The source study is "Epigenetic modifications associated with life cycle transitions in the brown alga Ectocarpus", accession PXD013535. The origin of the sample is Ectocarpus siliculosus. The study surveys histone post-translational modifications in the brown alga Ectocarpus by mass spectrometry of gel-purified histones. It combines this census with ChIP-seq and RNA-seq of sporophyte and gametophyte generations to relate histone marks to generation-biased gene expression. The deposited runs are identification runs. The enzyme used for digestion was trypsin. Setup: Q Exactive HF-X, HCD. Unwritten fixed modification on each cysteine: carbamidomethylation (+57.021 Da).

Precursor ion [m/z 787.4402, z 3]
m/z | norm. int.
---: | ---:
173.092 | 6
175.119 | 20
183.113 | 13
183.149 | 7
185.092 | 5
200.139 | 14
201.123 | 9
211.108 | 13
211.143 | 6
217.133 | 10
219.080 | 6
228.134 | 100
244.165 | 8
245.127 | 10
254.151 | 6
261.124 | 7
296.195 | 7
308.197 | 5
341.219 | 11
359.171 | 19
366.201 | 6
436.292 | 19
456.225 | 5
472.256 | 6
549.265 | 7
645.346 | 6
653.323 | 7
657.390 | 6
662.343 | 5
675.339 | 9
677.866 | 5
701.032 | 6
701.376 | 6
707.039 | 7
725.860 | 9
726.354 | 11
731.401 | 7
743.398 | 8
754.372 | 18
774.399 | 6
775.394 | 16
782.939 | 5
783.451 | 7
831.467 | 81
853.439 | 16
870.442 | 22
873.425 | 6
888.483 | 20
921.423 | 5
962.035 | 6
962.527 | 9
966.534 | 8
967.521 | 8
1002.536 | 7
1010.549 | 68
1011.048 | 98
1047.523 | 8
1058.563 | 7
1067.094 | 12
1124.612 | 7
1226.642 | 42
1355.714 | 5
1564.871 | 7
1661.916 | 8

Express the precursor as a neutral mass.
Taking the proton mass 1.00728 off the m/z and then multiplying by 3 gives 2359.299 Da.

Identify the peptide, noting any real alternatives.
INLPFNPPIKPYIVTTTFER
Estimated probability: 99%

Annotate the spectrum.
b2	228.134
y17^2+ iso1	1011.048
y14^2+	831.467
y17^2+	1010.549
y10	1226.642
y15^2+	888.483
y1	175.119
int. PPIK	436.292
int. PFN	359.171
y6	754.372
y7	853.439
a2	200.139
int. VT-18	183.113
b2-17	211.108
y18^2+	1067.094
b3	341.219
int. PF	245.127
int. PF-28	217.133
int. VT	201.123
y14	1661.916
y8	966.534
y13	1564.871
y18-17^2+	1058.563
int. LP-28	183.149
y5	653.323
int. PY	261.124
int. NLPF	472.256
int. LP	211.143
y13^2+	782.939
int. PFNP	456.225
y11^2+	677.866
int. PPI	308.197

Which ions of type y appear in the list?
y1, y5, y6, y7, y8, y10, y11, y13, y14, y15, y17 and y18.

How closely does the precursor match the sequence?
Taking 787.4386 as the calculated m/z, the error equals +2.0 ppm.

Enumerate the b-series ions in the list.
b2 and b3.